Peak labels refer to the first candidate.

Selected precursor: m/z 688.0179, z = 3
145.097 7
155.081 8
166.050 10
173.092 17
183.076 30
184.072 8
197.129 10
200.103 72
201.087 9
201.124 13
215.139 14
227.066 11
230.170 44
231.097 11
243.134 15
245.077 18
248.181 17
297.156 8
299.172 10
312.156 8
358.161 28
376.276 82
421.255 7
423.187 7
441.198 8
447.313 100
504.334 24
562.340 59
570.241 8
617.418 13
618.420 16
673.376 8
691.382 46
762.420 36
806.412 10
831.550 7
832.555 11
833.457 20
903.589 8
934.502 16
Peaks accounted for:
ion	m/z
y1	376.276
y2	447.313
y3	562.340
y4	691.382
y5	762.420
y6	833.457
y7	934.502
b2	200.103
b3	299.172
y4-H2O	673.376
b2-NH3	183.076
TA-CO internal	145.097
TA-H2O internal	155.081
TA internal	173.092
LT-H2O internal	197.129
AE internal	201.087
VT internal	201.124
LT internal	215.139
ED-H2O internal	227.066
TE internal	231.097
EL internal	243.134
ED internal	245.077
LED internal	358.161
whole tag	230.170
Peptide candidates:
* AQVTELEDELTAAEDAK(tmt)	99%
Modified residues: a TMT 6/10/11-plex tag on K17; Elemental formula: C84[13C]4H145N20[15N]O35; Calculated monoisotopic mass: 2061.0316 Da; Precursor error: +0.1 ppm; Protein match: Myosin-14 (MYH14, Q7Z406); Species: Homo sapiens; Neutral mass: 2061.032 Da

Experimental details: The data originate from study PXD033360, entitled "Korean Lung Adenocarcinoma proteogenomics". The material is from Homo sapiens. Conditions of this sample: material: lung tissue; clinical group: never-smoker lung adenocarcinoma without EGFR or ALK alteration; extract: tryptic peptides, high-pH reversed-phase fraction, global proteome; fraction: 16. Protease for the digest: trypsin. Instrument = Q Exactive; fragmentation = HCD.